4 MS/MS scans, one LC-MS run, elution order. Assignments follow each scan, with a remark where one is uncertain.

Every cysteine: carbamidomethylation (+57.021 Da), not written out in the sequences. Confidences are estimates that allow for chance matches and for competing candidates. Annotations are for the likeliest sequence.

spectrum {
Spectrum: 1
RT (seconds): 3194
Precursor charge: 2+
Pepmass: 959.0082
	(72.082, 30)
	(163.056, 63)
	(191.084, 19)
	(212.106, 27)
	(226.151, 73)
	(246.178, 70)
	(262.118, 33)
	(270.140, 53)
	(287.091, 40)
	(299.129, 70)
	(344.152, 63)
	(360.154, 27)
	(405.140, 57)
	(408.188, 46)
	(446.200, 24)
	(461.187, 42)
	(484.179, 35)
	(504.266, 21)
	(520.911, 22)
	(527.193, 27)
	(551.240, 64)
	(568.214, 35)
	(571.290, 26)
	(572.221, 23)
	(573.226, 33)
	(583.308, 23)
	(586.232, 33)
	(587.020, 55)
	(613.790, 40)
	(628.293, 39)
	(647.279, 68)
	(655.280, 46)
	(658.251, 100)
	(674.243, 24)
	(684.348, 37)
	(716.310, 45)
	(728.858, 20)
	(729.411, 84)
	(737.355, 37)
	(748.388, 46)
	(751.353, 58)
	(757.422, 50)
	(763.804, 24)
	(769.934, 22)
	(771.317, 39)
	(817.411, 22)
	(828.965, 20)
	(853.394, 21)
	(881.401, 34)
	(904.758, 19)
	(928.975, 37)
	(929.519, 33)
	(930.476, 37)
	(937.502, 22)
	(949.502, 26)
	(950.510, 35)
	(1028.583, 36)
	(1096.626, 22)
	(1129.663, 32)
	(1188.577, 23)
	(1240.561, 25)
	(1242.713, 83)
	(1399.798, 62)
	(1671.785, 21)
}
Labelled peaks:
658.25	b7-NH3
729.41	y6
1242.71	y11
246.18	y2
405.14	b4
771.32	b8-NH3
1028.58	y9
929.52	y8
262.12	a3
72.08	imm. V
1188.58	b12
1671.79	b16
504.27	y4
Proposed peptides: {"ASMDNGVLTVTVPKEEVK": 0.90}
Mods: none | Precursor neutral mass: 1916.002 Da | Residues the ladder does not order: A1-D4, N5-V7, L8-T9, T11-V12, P13-K14, V17-K18

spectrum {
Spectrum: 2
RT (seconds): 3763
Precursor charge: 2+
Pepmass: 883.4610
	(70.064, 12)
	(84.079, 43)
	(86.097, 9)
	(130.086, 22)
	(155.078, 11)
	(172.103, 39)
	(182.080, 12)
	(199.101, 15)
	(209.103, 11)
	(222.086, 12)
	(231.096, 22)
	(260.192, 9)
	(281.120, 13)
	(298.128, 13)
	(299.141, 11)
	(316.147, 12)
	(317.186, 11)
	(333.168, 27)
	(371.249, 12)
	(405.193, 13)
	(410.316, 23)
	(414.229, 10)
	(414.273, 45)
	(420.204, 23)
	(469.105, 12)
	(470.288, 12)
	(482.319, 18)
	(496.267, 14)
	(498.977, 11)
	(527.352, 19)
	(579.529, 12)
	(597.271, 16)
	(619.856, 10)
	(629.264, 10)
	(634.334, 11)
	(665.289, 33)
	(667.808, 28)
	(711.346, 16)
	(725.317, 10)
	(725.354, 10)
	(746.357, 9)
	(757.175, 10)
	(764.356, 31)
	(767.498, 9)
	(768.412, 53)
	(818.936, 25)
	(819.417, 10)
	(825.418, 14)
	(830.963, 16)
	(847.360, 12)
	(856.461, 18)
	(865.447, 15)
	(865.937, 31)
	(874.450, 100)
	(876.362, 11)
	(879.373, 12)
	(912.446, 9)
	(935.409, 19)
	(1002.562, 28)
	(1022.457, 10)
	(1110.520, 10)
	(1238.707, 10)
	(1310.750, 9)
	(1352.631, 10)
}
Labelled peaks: no ion series assigned
Proposed peptides: unknown
Precursor neutral mass: 1764.907 Da

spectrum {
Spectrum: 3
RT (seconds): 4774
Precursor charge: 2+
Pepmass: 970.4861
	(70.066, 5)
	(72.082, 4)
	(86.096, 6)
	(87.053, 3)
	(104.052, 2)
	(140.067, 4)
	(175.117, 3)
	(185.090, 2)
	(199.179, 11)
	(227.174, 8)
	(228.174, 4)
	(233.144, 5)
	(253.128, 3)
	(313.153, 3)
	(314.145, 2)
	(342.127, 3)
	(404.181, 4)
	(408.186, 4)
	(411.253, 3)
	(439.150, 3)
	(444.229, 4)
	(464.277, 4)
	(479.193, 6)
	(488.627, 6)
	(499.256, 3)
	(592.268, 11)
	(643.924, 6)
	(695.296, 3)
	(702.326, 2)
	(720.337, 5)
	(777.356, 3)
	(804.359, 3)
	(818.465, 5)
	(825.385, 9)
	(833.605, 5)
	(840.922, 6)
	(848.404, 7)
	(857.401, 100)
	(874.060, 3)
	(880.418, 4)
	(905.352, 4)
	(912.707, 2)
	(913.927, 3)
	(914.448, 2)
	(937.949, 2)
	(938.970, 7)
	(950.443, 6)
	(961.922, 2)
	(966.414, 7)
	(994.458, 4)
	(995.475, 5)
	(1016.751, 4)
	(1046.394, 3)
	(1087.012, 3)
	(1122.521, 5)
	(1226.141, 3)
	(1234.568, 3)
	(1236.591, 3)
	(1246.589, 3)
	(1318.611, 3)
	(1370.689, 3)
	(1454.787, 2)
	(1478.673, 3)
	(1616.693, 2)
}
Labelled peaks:
857.40	y16++
199.18	a2
227.17	b2
848.40	y16-H2O++
479.19	int(PSFM[Oxidation])
86.10	imm. L/I
720.34	int(PSFM[Oxidation]LQ)
1122.52	y11
70.07	imm. P
994.46	y10
404.18	y4
880.42	y8
913.93	y17++
175.12	y1
499.26	y5-H2O
411.25	b4
104.05	imm. M
185.09	int(PS)
Proposed peptides: {"IIPSFM[Oxidation]LQGGDFTLGDGR": 0.90}
Mods: oxidation on M6 | Precursor neutral mass: 1938.958 Da | Residues the ladder does not order: P3-S4, F5-L7, D11-L14, G15-G17

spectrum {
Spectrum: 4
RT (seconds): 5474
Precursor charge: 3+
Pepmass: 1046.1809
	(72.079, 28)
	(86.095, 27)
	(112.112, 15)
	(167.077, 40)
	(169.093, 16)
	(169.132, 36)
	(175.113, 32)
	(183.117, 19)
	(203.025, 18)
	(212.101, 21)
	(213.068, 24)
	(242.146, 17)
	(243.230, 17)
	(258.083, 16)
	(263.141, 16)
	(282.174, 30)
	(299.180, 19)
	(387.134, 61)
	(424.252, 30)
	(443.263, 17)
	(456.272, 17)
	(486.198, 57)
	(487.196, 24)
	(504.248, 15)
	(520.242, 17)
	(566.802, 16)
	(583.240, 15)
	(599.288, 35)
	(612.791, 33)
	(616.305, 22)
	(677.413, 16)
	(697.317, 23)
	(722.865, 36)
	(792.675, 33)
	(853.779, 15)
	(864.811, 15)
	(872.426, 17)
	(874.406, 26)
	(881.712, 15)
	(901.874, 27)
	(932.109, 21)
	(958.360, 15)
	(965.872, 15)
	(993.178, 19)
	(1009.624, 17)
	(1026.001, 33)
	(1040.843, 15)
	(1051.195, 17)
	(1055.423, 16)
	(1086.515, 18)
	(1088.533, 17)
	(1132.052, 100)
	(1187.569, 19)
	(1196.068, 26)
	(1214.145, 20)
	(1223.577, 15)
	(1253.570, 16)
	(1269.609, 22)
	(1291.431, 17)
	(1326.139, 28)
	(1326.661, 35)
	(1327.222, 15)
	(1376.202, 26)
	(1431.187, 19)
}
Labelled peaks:
1132.05	y21++
387.13	b3
486.20	b4
599.29	b5
1026.00	b19++
1326.14	y24++
72.08	imm. V
86.10	imm. L/I
874.41	b7
1196.07	y22++
1269.61	y23++
1431.19	y26-H2O++
1187.57	y22-NH3++
1086.52	y9
242.15	int(AGI)
1223.58	y10
Proposed peptides: {"CPEVLFQPSLIGMEAAGIHETTYNSIMK": 0.90}
Mods: only the fixed ones | Precursor neutral mass: 3135.521 Da | Residues the ladder does not order: C1-E3, P8-I18, E20-K28

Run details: The sample material stems from Morus alba. The protease here was trypsin. Measured on 6550 iFunnel Q-TOF LC/MS (CID).